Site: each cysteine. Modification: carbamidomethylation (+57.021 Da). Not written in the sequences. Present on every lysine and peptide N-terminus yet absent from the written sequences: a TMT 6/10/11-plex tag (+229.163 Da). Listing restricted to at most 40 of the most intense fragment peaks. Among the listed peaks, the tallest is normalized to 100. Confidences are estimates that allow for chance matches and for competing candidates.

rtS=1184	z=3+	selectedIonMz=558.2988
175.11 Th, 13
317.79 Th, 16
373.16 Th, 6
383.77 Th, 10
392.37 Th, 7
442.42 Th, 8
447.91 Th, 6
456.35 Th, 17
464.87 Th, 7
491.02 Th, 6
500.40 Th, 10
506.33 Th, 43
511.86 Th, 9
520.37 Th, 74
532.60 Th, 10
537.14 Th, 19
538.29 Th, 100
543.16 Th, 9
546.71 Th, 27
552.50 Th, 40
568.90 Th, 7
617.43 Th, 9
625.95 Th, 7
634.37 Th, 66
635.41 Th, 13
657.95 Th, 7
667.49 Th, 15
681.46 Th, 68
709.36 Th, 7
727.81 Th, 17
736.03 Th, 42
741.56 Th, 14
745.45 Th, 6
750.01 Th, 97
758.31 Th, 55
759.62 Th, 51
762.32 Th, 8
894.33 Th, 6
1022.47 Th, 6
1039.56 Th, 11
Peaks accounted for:
175.11  y1 +R
537.14  y4 +PQH
634.37  y5 +P
317.79  y5++
762.32  y6 +Q
657.95  y12++
392.37  b6++
456.35  b7++ +Q
1039.56  b8 +Q
520.37  b8++
568.90  b9++ +P
617.43  b10++ +P
681.46  b11++ +Q
750.01  b12++ +H
500.40  b12+++
745.45  y6-NH3
709.36  b5-NH3
1022.47  b8-NH3
552.50  precursor-H2O+++
635.41  y5 M+1
Peptide matches:
- ERGPGGQQPPQHR, near certain, 99%
PTMs: only the fixed ones
Precursor mass error: -0.6 ppm
Matched intensity: 53%
Bonds covered: 8 of 12
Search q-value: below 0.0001
Protein match: Neurabin-2 (Ppp1r9b, Q6R891)
Location: 269-281
Order not shown by the fragments: R2-G6

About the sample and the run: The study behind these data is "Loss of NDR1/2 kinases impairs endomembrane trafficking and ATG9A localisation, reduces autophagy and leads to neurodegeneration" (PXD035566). Species of origin: Mus musculus. Experimental condition: strain: C57BL/6J background; material: hippocampus; time: postnatal day 20; extract: total proteome (phospho-enrichment flow-through), high-pH reversed-phase fraction; tmt mix: 5 control and 5 Ndr1/2 double knockout hippocampi; fraction: high-pH fraction 4. The digest was prepared with trypsin. Instrument: Orbitrap Eclipse, CID. Expect fragment mass errors of up to 0.5 m/z.